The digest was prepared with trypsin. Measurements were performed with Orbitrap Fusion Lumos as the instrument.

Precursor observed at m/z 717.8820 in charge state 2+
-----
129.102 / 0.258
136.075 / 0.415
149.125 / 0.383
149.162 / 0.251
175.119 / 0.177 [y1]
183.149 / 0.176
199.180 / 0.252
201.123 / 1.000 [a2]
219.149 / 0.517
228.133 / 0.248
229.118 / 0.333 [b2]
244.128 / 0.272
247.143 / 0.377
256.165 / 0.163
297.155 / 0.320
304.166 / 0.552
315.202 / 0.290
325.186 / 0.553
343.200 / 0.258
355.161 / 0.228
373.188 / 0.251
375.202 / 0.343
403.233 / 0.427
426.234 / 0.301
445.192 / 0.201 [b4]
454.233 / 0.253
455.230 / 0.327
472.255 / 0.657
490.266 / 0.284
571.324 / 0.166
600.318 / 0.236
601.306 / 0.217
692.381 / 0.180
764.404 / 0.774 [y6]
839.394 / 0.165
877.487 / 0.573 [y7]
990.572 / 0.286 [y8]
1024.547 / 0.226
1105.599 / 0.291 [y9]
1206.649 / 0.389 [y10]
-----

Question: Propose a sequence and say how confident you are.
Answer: DITDLINNTFIR (0.99)